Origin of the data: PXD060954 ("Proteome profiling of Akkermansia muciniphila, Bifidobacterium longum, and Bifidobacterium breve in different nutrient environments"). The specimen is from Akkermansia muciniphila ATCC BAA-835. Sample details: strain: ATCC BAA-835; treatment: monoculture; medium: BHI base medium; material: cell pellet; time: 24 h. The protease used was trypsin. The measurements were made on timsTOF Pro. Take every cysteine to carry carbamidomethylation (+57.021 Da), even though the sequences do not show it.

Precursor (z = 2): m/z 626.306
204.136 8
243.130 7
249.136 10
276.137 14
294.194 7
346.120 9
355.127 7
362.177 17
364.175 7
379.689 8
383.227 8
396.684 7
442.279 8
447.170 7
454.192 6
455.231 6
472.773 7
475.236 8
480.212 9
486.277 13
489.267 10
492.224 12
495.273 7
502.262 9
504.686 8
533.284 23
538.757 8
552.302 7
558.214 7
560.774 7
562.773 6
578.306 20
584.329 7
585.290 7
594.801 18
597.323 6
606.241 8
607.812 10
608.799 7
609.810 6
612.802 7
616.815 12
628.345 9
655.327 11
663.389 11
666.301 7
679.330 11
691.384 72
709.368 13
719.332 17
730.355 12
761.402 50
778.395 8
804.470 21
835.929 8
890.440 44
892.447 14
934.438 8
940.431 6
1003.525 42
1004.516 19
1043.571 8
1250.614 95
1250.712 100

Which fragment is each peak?
533.284 = y(4), 761.402 = y(6), 890.440 = y(7), 1003.525 = y(8), 502.262 = y(8)++, 362.177 = b(3), 606.241 = b(5), 719.332 = b(6), 655.327 = b(6)-CH4SO

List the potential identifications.
1) TM[+15.9949]LEDLMLNR 0.99

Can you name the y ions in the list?
y4, y6, y7 and y8.

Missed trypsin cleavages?
The peptide contains none.